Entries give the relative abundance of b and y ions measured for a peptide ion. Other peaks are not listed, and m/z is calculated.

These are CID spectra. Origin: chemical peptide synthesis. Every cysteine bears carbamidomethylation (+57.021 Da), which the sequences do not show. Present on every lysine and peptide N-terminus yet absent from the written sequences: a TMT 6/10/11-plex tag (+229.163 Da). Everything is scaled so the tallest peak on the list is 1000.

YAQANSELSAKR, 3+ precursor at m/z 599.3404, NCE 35
175.119[50] y1
266.692[10] y2++
302.211[30] y3++
345.727[50] y4++
393.234[370] b1
402.269[1000] y5++
464.271[190] b2
466.790[40] y6++
510.306[80] y7++
532.377[50] y2
567.327[140] y8++
592.329[110] b3
602.846[50] y9++
603.414[80] y3
663.366[210] b4
666.875[120] y10++
690.446[120] y4
702.394[420] y11++
777.409[180] b5
803.530[150] y5
811.451[860] b11++
864.441[90] b6
932.573[30] y6
993.484[370] b7
1019.605[30] y7
1106.568[40] b8
1133.648[30] y8
1193.600[10] b9
1204.685[30] y9
1264.637[10] b10

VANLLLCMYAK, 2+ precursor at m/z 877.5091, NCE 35
329.239[220] b1
376.276[280] y1
400.276[180] b2
447.313[270] y2
514.319[530] b3
610.376[340] y3
627.403[720] b4
740.487[920] b5
741.417[450] y4
853.571[640] b6
901.447[820] y5
1013.602[350] b7
1014.531[1000] y6
1127.615[770] y7
1144.642[210] b8
1240.699[220] y8
1307.705[240] b9
1354.742[310] y9
1378.742[190] b10
1425.780[470] y10

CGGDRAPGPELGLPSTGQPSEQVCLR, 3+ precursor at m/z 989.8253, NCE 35
388.190[83] b5++
390.201[56] b1
423.708[56] b6++
448.234[56] y3
500.745[28] b8++
504.244[28] b3
547.302[83] y4
549.272[28] b9++
613.793[389] b10++
619.271[333] b4
670.335[167] b11++
675.361[250] y5
698.846[833] b12++
729.854[167] y13++
755.388[944] b13++
775.372[83] b5
786.396[56] y14++
803.914[56] b14++
804.403[83] y6
814.907[28] y15++
846.409[111] b6
847.430[139] b15++
871.449[56] y16++
891.435[111] y7
897.954[167] b16++
926.465[194] b17++
935.970[611] y17++
943.462[56] b7
990.494[28] b18++
1000.483[56] b8
1039.020[56] b19++
1061.533[83] y20++
1082.536[56] b20++
1097.536[111] b9
1116.547[111] y9
1147.058[278] b21++
1173.568[250] y10
1175.103[444] y22++
1211.087[167] b22++
1226.578[56] b10
1232.616[28] y23++
1260.621[56] b23++
1261.127[167] y24++
1274.616[111] y11
1289.638[250] y25++
1339.663[56] b11
1340.636[111] b24++
1361.648[167] y12
1396.684[250] b12
1458.701[1000] y13
1509.768[444] b13
1571.785[28] y14
1628.806[83] y15
1741.890[111] y16

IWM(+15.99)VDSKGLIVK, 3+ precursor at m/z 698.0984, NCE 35
343.254[167] b1
376.276[83] y1
475.344[83] y2
588.428[83] y3
601.915[1000] y7++
752.934[83] b9++
758.534[83] y5
809.476[83] b10++
875.521[250] y11++
890.464[250] b5